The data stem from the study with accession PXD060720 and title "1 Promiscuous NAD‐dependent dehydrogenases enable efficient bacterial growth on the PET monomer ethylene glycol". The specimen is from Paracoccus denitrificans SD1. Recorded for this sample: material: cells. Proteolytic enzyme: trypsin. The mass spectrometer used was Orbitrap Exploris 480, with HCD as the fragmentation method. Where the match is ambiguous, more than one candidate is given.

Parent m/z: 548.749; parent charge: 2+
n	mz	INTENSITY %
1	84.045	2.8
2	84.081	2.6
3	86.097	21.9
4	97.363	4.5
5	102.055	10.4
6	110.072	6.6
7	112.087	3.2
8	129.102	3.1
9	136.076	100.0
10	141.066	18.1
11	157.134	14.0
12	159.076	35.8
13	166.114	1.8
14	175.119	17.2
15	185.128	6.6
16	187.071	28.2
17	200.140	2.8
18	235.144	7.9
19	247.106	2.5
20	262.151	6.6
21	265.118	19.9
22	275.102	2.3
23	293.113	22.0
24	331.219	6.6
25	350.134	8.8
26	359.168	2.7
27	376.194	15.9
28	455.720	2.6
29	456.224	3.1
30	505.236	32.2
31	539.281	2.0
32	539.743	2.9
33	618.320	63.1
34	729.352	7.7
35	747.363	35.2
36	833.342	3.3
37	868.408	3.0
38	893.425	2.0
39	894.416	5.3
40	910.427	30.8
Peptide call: GEYELENSR
Probability correct: 0.99
Calculated mass: 1095.4833 Da | Explained intensity: 83% | Source protein: Outer membrane protein assembly factor BamD (bamD, A1BAK5) | Residues: 45-53 | Organism: Paracoccus denitrificans | Measured neutral mass: 1095.483 Da
Labelled peaks: y1 = 175.119 | y2 = 262.151 | y3 = 376.194 | y4 = 505.236 | y5 = 618.320 | y6 = 747.363 | y7 = 910.427 | y7(2+) = 455.720 | b2 = 187.071 | b3 = 350.134 | y3-NH3 = 359.168 | y6-H2O = 729.352 | a2 = 159.076 | prec-H2O(2+) = 539.743 | int(EY-CO) = 265.118 | int(EY-H2O) = 275.102 | int(EY) = 293.113 | E-H2O immonium = 84.045 | L/I immonium = 86.097 | E immonium = 102.055 | R-NH3 immonium = 112.087 | Y immonium = 136.076